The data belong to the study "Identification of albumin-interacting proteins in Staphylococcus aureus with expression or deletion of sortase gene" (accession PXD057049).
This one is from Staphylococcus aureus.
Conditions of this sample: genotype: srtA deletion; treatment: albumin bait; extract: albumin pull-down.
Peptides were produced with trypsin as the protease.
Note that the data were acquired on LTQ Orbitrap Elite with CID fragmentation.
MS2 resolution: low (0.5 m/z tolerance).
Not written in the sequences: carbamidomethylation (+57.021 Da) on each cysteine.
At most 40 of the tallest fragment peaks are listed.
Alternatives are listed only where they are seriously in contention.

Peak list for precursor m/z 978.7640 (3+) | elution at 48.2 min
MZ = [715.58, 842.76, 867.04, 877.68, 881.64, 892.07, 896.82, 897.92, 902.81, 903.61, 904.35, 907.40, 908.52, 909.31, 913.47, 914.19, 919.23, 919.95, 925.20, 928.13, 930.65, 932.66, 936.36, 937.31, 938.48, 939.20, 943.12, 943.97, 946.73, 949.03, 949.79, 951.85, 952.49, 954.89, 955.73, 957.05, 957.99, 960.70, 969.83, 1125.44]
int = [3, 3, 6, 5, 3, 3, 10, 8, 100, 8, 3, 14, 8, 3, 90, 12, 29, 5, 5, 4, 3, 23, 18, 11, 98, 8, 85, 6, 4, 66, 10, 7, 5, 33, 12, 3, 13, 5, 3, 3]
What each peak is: no assignments
Proposed peptides: none found